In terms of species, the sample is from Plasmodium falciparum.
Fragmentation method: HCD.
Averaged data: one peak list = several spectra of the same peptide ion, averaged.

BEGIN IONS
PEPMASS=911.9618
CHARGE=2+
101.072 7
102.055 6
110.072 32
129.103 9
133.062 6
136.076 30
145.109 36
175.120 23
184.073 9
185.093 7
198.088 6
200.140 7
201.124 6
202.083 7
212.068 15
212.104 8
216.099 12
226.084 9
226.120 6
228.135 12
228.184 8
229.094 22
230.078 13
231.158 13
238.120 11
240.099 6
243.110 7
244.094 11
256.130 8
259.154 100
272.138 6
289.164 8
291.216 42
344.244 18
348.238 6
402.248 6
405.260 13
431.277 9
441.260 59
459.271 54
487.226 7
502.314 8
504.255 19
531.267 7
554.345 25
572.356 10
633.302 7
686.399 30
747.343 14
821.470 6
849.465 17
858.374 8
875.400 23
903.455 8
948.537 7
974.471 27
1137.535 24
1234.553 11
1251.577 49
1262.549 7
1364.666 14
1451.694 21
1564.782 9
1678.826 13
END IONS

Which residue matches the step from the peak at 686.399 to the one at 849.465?
Subtraction gives 163.066, which matches the residue mass of tyrosine (Y) (163.063).

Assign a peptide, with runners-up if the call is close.
#1 [+144.1021]-NISINYVQNENTNR, probability 99%

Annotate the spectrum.
175.120  y1
289.164  y2
504.255  y4
633.302  y5
747.343  y6
875.400  y7
974.471  y8
1137.535  y9
1251.577  y10
1364.666  y11
1451.694  y12
1564.782  y13
259.154  b1
459.271  b3
572.356  b4
686.399  b5
849.465  b6
948.537  b7
272.138  y2-NH3
487.226  y4-NH3
858.374  y7-NH3
1234.553  y10-NH3
441.260  b3-H2O
554.345  b4-H2O
231.158  a1
344.244  a2
431.277  a3
821.470  a6
903.455  precursor-NH3^2+
198.088  int(NT-H2O)
200.140  int(IN-CO)
201.124  int(IS)
216.099  int(NT)
226.084  int(NE-H2O)
228.135  int(IN)
243.110  int(QN)
244.094  int(NE)
101.072  Q immonium
102.055  E immonium
136.076  Y immonium
145.109  cleaved tag

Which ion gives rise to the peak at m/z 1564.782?
Assignment for m/z 1564.782: y13, i.e. the last 13 residues (ISINYVQNENTNR), charge 1+.

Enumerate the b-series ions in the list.
b1, b3, b4, b5, b6 and b7.